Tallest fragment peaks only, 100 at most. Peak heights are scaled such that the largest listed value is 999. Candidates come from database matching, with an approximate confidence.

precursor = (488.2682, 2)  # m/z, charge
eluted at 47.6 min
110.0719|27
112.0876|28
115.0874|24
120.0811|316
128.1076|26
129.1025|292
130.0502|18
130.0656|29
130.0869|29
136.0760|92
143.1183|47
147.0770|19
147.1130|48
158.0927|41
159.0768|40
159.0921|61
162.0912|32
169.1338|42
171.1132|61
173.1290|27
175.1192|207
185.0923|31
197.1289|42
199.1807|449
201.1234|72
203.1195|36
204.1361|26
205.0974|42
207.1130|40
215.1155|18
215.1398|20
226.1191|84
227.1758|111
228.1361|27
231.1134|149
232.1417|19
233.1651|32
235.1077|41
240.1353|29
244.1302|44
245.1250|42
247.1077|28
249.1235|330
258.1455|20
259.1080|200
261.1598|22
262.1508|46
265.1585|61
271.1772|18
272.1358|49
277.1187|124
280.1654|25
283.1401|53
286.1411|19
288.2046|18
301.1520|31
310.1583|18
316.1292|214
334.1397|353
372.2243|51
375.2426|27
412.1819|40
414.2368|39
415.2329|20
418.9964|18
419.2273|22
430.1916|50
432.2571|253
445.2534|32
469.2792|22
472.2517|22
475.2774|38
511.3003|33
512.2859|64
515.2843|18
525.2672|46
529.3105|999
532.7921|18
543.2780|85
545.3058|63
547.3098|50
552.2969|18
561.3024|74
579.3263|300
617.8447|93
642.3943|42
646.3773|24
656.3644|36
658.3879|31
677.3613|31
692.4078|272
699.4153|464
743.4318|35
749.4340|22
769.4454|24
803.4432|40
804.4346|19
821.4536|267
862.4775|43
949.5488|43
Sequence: [+42.0106]-SFGLPSIGR (confidence 0.90)
Chemical formula: C44H70N12O13; Precursor mass error: +3.4 ppm; Matched intensity: 49%; Bonds covered: 7 of 8; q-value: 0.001; Source protein: Propionyl-CoA carboxylase alpha chain, mitochondrial (PCCA, P05165); Residues: 408-416; Precursor neutral mass: 974.522 Da; Stretches of unproven order: S6-I7
Labelled peaks: 112.0876 is Imm-R-NH3; 120.0811 is Imm-F; 130.0502 is b1; 143.1183 is int(GL-CO); 158.0927 is y1-NH3; 171.1132 is int(GL); 173.1290 is int(SI-CO); 175.1192 is y1; 185.0923 is int(PS); 201.1234 is int(SI); 205.0974 is int(FG); 215.1155 is y2-NH3; 232.1417 is y2; 240.1353 is int(SIG-H2O); 249.1235 is a2; 258.1455 is int(SIG); 259.1080 is b2-H2O; 265.1585 is y5++; 277.1187 is b2; 316.1292 is b3-H2O; 334.1397 is b3; 415.2329 is y4-NH3; 432.2571 is y4; 511.3003 is y5-H2O; 512.2859 is y5-NH3; 529.3105 is y5; 642.3943 is y6; 699.4153 is y7

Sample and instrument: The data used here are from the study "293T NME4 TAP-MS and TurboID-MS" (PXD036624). Sample: Homo sapiens. Recorded for this sample: strain: HEK293T; material: cells; treatment: bait: NME4. The proteins were cleaved with trypsin. Run on Q Exactive HF, fragmented with HCD.